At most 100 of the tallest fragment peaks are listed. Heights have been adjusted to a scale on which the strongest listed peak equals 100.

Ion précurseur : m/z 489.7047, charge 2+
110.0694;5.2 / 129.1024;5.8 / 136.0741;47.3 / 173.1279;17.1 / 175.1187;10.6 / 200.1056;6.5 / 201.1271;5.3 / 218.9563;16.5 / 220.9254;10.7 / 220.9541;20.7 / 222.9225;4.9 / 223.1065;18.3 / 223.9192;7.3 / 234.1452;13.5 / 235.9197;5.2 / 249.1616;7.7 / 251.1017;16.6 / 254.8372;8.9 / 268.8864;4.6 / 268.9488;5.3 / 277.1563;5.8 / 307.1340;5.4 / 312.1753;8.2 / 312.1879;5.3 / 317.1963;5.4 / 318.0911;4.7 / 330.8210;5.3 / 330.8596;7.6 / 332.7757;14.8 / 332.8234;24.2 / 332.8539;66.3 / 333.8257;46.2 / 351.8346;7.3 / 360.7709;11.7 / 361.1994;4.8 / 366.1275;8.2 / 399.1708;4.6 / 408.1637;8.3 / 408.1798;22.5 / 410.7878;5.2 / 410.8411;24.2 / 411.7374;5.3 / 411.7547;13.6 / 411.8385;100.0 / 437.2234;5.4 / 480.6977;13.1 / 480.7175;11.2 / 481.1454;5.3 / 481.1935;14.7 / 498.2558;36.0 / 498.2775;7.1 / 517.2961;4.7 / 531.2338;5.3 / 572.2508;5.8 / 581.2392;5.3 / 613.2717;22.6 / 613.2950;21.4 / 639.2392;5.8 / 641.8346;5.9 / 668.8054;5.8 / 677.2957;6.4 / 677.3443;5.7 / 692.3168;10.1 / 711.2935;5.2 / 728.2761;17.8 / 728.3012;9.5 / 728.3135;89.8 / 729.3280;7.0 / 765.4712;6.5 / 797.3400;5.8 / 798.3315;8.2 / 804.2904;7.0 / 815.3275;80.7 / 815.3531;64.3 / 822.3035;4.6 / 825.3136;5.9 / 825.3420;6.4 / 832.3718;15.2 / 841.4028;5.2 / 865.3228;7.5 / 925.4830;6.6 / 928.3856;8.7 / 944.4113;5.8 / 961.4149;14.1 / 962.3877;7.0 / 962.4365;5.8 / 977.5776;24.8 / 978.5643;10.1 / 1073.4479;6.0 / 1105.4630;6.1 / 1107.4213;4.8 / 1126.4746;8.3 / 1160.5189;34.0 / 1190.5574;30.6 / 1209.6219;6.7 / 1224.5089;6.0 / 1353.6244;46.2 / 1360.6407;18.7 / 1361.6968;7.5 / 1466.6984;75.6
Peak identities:
  175.1187 y1
  312.1753 y2
  498.2558 y3
  613.2950 y4
  728.3135 y5
  815.3531 y6
  408.1798 y6^2
  251.1017 b2
  366.1275 b3
  804.2904 b6
  711.2935 y5-17
  797.3400 y6-18
  798.3315 y6-17
  399.1708 y6-18^2
  223.1065 a2
  480.6977 precursor-18^2
  481.1935 precursor-17^2
  318.0911 internal SDD
  110.0694 H immonium
  136.0741 Y immonium
Candidates, best first: {"YSDDWHR": "99%"}
Mods: none
Elemental formula: C43H55N13O14
Theoretical neutral mass: 977.3991 Da
Error: -4.4 ppm
Explained intensity: 27%
Precursor neutral mass: 977.395 Da
Order taken from the database: none

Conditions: Proteins were cut into peptides with trypsin. Acquisition instrument: Q Exactive HF.